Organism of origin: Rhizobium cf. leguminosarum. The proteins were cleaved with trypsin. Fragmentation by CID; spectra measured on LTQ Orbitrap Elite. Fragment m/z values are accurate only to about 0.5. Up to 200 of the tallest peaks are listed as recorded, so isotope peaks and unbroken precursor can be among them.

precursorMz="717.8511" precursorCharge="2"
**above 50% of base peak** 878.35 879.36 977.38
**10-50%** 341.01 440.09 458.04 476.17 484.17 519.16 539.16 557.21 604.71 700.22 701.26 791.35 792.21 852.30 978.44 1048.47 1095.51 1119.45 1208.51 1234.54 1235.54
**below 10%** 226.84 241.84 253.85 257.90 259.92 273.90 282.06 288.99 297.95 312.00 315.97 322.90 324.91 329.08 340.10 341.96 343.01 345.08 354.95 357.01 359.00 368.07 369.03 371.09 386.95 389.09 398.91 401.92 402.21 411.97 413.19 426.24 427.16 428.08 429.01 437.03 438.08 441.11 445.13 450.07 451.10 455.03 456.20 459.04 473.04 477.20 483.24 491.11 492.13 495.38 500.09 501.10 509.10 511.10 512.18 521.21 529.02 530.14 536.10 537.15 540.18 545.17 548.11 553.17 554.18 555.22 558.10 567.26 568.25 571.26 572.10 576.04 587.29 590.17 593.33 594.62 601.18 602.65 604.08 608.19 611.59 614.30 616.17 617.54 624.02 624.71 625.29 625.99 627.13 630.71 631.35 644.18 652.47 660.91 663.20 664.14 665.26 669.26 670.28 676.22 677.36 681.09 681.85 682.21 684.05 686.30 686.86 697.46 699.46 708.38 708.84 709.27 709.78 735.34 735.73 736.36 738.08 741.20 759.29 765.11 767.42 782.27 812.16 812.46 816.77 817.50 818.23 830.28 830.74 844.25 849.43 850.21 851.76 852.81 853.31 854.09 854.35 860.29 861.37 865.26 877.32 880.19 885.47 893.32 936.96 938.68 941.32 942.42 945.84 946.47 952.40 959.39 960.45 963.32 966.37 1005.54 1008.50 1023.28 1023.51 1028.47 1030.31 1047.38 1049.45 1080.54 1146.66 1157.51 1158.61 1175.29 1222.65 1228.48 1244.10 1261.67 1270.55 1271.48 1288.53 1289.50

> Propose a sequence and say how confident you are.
{"TVDAAVSDAESELK": "99%"}

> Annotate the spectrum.
y3+ 389.09 | b5-H2O+ or y8++ 440.09 | b5+ 458.04 | b5+ isotope 459.04 | y4+ 476.17 | y4+ isotope 477.20 | b6-H2O+ 539.16 | b6-H2O+ isotope 540.18 | b6+ 557.21 | b6+ isotope 558.10 | y6+ 676.22 | y6+ isotope 677.36 | p-H2O++ 708.84 | b8+ 759.29 | y7+ 791.35 | y7+ isotope 792.21 | b9+ 830.28 | y8-H2O+ 860.29 | y8+ 878.35 | b10-H2O+ 941.32 | b10-H2O+ isotope 942.42 | y9+ 977.38 | y9+ isotope 978.44 | y10+ 1048.47 | y10+ isotope 1049.45 | y11+ 1119.45 | y12+ 1234.54 | y12+ isotope 1235.54 | b13-H2O+ 1270.55 | b13-H2O+ isotope 1271.48 | b13+ 1288.53

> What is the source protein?
ABC transporter substrate-binding protein (A4U53_16615, A0A179BVL4, Rhizobium leguminosarum), residues 425 to 438 (not unique: other genes encoding it, 7).

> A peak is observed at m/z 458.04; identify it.
Ion b5+ is the peak at m/z 458.04: the first 5 residues (TVDAA), charge 1+.

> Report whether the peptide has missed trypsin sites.
Missed sites: 0.